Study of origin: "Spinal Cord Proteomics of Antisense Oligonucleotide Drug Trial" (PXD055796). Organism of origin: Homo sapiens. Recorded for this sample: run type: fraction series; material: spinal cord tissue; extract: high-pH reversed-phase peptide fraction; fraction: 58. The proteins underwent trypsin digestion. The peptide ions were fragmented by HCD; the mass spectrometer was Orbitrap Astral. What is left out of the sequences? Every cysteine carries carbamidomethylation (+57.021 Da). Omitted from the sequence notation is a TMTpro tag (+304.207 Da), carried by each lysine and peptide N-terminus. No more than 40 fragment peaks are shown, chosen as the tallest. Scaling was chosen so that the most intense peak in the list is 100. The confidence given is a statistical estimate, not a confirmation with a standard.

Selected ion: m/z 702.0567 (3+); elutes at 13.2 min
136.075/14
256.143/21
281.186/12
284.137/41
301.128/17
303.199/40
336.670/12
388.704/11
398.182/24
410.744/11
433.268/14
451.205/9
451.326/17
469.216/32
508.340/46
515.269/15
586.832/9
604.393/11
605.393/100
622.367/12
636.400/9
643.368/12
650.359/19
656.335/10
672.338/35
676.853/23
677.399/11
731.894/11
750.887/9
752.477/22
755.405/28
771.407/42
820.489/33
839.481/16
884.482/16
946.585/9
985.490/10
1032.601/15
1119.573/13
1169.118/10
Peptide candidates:
#1 M[Oxidation]YGVLPWNAFPGK, very high
PTMs: oxidation on M1
Molecular formula: C88[13C]14H152N18[15N]4O23S
Mass error: +0.5 ppm
From protein: Myelin proteolipid protein (PLP1, P60201)
Position in protein: 206-218
Observed mass: 2103.148 Da
Residues the ladder does not order: M1-G3, P6-A9
Peak assignments: 136.075 = immonium Y, 256.143 = int. PW-CO, 284.137 = int. PW, 301.128 = int. WN, 303.199 = y3 2+, 398.182 = int. PWN, 451.326 = y1, 469.216 = int. PWNA, 508.340 = y2, 605.393 = y3, 672.338 = b3, 752.477 = y4, 771.407 = b4, 820.489 = b5-CH4SO, 884.482 = b5